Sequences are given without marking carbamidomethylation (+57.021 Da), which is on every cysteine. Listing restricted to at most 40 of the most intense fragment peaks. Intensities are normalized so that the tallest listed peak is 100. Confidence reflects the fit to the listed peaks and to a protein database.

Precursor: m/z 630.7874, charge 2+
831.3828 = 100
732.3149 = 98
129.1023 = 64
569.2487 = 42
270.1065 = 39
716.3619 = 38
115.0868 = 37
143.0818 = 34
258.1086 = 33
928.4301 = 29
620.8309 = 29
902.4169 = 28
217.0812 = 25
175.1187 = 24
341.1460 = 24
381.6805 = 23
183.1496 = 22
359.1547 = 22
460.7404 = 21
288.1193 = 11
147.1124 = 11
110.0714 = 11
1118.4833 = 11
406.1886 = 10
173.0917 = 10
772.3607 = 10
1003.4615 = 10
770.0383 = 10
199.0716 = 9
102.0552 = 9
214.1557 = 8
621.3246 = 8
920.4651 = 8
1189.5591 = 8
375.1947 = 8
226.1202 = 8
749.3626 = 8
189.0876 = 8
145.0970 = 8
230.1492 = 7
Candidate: AADTAVYYCAR
Confidence in the match: 99%
Monoisotopic mass: 1259.5605 Da
Intensity explained: 63%
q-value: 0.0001
Observed mass: 1259.560 Da
Stretches of unproven order: C9-A10
Ions assigned:
831.3828 y6
732.3149 y5
569.2487 y4
270.1065 int(ADT-H2O)
115.0868 a2
143.0818 b2
258.1086 b3
902.4169 y7
217.0812 int(DT)
175.1187 y1
341.1460 b4-H2O
359.1547 b4
288.1193 int(ADT)
1118.4833 y9
406.1886 y3
173.0917 int(TA)
1003.4615 y8
199.0716 int(DT-H2O)
189.0876 int(DT-CO)
145.0970 int(TA-CO)

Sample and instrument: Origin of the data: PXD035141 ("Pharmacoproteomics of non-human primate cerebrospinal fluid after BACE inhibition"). The biological material was derived from Macaca mulatta. Proteolysis was carried out with trypsin. Fragmentation was carried out by HCD, with Q Exactive as the instrument.